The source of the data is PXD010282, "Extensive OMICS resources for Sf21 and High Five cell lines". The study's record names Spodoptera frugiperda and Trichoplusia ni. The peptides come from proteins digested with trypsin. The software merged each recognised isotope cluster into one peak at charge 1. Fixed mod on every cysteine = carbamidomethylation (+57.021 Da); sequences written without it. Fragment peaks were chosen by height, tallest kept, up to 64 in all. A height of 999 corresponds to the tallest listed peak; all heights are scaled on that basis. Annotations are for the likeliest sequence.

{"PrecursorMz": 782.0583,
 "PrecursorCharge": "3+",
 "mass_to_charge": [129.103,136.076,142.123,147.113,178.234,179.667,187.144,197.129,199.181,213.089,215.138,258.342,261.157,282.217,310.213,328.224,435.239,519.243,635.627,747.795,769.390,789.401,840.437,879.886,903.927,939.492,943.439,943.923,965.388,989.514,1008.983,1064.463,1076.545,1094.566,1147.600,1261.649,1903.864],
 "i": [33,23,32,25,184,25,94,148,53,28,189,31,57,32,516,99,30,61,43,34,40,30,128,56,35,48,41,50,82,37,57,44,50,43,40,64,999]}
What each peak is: 147.113 -> y1, 261.157 -> y2, 519.243 -> y4, 769.390 -> y6, 840.437 -> y7, 939.492 -> y8, 1076.545 -> y9, 1147.600 -> y10, 1261.649 -> y11, 1903.864 -> y16, 1008.983 -> y17++, 215.138 -> b2, 328.224 -> b3, 129.103 -> y1-H2O, 943.439 -> y16-H2O++, 943.923 -> y16-NH3++, 197.129 -> b2-H2O, 310.213 -> b3-H2O, 187.144 -> a2, 213.089 -> internal PD
Candidate: LTLLPDDEWNAHVAHIEENK
Reliability: 99%
Modifications: none
Chemical formula: C104H158N28O34
Calculated mass: 2343.1495 Da
Error: +1.5 ppm
Backbone bonds with an ion: 12 of 19
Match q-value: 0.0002
Protein match: Uncharacterized protein LOC113493776 isoform X1 (LOC113493776, A0A7E5VGZ3)
Location: 104-123
Taxon: Trichoplusia ni
Neutral mass: 2343.153 Da